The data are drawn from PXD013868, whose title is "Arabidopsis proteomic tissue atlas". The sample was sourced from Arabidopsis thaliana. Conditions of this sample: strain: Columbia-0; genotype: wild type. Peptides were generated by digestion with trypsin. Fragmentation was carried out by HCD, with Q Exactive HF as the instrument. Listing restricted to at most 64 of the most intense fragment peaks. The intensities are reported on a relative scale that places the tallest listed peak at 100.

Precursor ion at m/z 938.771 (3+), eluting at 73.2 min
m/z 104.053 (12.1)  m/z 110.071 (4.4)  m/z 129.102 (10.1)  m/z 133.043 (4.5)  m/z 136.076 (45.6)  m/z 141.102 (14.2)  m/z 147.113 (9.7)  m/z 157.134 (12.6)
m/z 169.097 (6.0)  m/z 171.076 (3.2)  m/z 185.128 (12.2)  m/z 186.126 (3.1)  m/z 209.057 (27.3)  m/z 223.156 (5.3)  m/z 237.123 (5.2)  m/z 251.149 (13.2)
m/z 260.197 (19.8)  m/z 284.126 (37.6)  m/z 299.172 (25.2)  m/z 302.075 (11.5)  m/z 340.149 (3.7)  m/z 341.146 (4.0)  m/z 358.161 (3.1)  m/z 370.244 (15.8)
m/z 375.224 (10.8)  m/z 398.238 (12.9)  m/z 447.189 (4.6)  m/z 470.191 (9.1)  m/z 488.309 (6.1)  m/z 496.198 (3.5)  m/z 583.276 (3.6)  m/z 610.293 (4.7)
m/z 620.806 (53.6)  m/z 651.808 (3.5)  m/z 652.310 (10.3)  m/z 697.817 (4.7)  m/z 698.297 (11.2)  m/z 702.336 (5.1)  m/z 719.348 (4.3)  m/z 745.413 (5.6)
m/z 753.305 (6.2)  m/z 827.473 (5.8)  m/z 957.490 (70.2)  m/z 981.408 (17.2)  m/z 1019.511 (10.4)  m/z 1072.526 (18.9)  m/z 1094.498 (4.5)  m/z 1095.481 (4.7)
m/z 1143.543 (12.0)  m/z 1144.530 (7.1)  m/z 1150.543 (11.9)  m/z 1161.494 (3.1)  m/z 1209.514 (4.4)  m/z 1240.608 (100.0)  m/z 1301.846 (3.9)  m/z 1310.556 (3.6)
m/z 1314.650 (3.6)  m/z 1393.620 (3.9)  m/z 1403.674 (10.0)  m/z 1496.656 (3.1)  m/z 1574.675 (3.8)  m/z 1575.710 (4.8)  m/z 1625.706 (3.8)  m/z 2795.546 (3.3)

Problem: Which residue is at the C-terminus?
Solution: Residue: lysine (K).

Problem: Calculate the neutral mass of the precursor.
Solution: Neutral mass = 3 × (m/z − 1.00728) = 2813.291 Da.

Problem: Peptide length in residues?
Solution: A total of 24 residues.

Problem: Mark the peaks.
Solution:
| m/z | ion |
|---|---|
| 104.05 | immonium M |
| 129.10 | y(1)-18 |
| 133.04 | immonium C(cam) |
| 136.08 | immonium Y |
| 141.10 | internal PA-28 |
| 147.11 | y(1) |
| 157.13 | a(2) |
| 169.10 | internal PA |
| 185.13 | b(2) |
| 260.20 | y(2) |
| 284.13 | internal PAD |
| 299.17 | b(3) |
| 340.15 | internal EID-18 |
| 341.15 | internal PDQ |
| 358.16 | internal EID |
| 370.24 | a(4) |
| 375.22 | y(3) |
| 398.24 | b(4) |
| 447.19 | internal YPAD |
| 470.19 | internal PDQE |
| 488.31 | y(4) |
| 583.28 | internal PDQEI |
| 610.29 | b(6)-17 |
| 620.81 | y(11)^2 |
| 697.82 | b(12)-17^2 |
| 698.30 | internal PDQEID |
| 702.34 | y(12)^2 |
| 745.41 | y(6) |
| 957.49 | y(8) |
| 1019.51 | b(9) |
| 1072.53 | y(9) |
| 1094.50 | y(18)^2 |
| 1143.54 | y(10) |
| 1150.54 | b(10) |
| 1240.61 | y(11) |
| 1393.62 | b(12)-18 |
| 1403.67 | y(12) |
| 1574.68 | b(13) |

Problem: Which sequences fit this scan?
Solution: IANVNDKYTMC[+57.0215]TYPADPDQEIDLK
Confidence: confident

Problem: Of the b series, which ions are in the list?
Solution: b2, b3, b4, b9, b10 and b13.

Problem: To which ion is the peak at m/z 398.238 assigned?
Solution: The peak at m/z 398.238 is b(4): the first 4 residues (IANV), charge 1+.